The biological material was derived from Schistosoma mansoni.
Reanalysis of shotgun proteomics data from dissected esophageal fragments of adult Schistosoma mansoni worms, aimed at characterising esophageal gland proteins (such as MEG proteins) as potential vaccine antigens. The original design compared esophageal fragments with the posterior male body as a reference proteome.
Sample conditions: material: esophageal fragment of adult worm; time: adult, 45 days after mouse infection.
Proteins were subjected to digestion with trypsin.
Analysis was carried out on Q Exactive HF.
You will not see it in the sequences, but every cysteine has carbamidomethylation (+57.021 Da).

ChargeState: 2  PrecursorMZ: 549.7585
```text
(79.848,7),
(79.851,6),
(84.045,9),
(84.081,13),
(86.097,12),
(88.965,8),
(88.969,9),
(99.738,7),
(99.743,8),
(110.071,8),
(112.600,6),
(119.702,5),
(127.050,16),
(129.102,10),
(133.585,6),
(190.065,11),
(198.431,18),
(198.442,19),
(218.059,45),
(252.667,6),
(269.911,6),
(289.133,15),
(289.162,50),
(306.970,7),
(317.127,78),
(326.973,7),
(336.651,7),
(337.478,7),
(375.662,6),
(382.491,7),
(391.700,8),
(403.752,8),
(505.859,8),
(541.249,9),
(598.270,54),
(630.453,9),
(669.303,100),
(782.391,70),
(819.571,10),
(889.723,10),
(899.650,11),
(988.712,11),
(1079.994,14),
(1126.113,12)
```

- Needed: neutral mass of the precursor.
  The neutral mass is 1097.502 Da, from (m/z − 1.00728) × 2.

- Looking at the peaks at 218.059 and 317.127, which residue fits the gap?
  The difference is 99.068, which corresponds to valine (V), residue mass 99.068.

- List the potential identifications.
  - CGVLAGHDNR (99%)

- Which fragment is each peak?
  y2 289.16
y4 541.25
y5 598.27
y6 669.30
y7 782.39
y7++ 391.70
b2 218.06
b3 317.13
a2 190.07
a3 289.13
imm. L/I 86.10
imm. H 110.07

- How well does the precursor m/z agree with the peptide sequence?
  The error is -1.1 ppm, given a calculated m/z of 549.7591.

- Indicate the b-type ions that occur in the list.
  b2 and b3.